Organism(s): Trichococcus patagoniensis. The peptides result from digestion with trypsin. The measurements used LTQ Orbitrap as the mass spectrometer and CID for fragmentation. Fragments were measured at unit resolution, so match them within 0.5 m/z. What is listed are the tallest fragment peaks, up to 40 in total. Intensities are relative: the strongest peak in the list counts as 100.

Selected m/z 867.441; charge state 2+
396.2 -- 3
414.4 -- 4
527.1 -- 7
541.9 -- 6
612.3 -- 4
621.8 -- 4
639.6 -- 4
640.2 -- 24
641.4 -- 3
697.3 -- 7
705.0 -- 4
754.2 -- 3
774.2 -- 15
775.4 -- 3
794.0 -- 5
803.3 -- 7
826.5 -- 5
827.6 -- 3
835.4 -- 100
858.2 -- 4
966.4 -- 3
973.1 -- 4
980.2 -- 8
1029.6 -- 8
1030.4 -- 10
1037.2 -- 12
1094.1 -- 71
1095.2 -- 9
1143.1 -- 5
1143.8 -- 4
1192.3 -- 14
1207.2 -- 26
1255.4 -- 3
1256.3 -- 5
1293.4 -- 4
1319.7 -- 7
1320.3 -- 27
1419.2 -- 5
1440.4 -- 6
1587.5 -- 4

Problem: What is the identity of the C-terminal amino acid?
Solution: Lysine (K)

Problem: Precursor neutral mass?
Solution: The value is 1732.867 Da, the product of (m/z − 1.00728) and 2.

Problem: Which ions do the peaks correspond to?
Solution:
* 541.9 = y(4)
* 705.0 = y(5)
* 980.2 = y(8)
* 1037.2 = y(9)
* 1094.1 = y(10)
* 1207.2 = y(11)
* 1320.3 = y(12)
* 774.2 = y(14)^2+
* 527.1 = b(5)
* 640.2 = b(6)
* 697.3 = b(7)
* 754.2 = b(8)
* 1192.3 = b(12)
* 1293.4 = b(13)
* 1440.4 = b(14)
* 1587.5 = b(15)
* 612.3 = a(6)
* 858.2 = p-H2O^2+
* 641.4 = b(6) isotope
* 1095.2 = y(10) isotope

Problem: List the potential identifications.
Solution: ADKVLIGGGM[+15.9949]AYTFM[+15.9949]K, probability 0.99

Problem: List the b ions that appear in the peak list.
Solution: b5, b6, b7, b8, b12, b13, b14 and b15.

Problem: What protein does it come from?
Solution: Phosphoglycerate kinase (pgk, A0A2T5IN96), residues 217 to 232.